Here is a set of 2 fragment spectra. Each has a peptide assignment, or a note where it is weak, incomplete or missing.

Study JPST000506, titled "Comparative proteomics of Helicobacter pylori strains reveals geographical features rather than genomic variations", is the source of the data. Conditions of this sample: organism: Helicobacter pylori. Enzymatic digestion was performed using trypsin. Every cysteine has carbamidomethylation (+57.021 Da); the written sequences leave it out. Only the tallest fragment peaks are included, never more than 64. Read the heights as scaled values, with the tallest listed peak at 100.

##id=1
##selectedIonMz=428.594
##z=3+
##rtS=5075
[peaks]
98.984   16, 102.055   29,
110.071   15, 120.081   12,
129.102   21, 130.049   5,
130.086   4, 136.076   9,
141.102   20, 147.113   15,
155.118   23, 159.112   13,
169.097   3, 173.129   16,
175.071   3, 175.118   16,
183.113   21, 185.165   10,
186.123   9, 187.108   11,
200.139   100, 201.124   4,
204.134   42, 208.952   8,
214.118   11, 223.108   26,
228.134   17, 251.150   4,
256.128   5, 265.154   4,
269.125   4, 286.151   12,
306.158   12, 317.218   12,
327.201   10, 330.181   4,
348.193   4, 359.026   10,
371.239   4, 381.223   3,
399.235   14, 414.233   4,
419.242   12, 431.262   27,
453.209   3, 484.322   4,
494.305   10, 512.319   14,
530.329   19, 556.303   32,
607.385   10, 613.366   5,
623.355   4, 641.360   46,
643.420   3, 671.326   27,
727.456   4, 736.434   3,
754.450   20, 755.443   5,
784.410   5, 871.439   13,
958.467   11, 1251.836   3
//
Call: ERILELVNLGK 0.50; else ERILELVNIGK 0.50
Mass alone cannot separate the I and L versions.
Interpreted peaks for the leading candidate:
- 641.360: b5
- 204.134: y2
- 102.055: a1
- 431.262: y4
- 129.102: y1-H2O
- 754.450: b6
- 530.329: y5
- 147.113: y1
- 512.319: b4
- 399.235: b3
- 159.112: y3^2
- 286.151: b2
- 317.218: y3
- 187.108: y2-NH3
- 494.305: b4-H2O
- 186.123: y2-H2O
- 613.366: a5
- 130.086: y1-NH3
- 484.322: a4
- 623.355: b5-H2O
- 269.125: b2-NH3
- 371.239: a3
- 414.233: y4-NH3
- 736.434: b6-H2O
- 381.223: b3-H2O
- 643.420: y6
Probable second peptide in the scan: NIVSSIDHIMR, charge 3, m/z 428.90; its peaks: y1 175.118, b2 228.134, y2 306.158, b3 327.201, y3 419.242, y4 556.303, y5 671.326, y6 784.410, y7 871.439

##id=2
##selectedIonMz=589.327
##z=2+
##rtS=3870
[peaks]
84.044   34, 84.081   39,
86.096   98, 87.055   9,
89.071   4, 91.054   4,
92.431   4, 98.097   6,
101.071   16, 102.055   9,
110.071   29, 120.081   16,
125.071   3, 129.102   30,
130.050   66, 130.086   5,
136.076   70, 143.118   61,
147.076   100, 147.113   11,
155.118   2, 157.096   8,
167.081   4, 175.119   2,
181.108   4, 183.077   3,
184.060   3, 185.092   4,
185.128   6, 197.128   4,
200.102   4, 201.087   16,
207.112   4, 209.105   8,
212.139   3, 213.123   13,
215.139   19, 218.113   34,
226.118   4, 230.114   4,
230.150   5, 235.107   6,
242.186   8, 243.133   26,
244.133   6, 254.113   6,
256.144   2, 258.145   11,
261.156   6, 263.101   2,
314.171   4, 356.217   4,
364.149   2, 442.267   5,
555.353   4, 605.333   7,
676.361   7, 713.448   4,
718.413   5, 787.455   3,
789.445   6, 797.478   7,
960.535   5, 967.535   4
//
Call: IELKLEAYAQ 0.50; else IEIKLEAYAQ 0.50
Mass alone cannot separate the I and L versions.
Interpreted peaks for the leading candidate:
- 147.076: y1
- 86.096: imm(L/I)
- 136.076: imm(Y)
- 130.050: y1-NH3
- 84.081: imm(K-NH3)
- 84.044: imm(E-H2O)
- 218.113: y2
- 243.133: b2
- 215.139: a2
- 101.071: imm(Q)
- 201.087: y2-NH3
- 102.055: imm(E)
- 242.186: internal LK
- 797.478: b7
- 235.107: internal AY
- 442.267: internal KLEA
- 960.535: b8
- 356.217: b3
- 207.112: internal AY-CO
- 314.171: internal LEA
- 200.102: y2-H2O
- 364.149: y3-NH3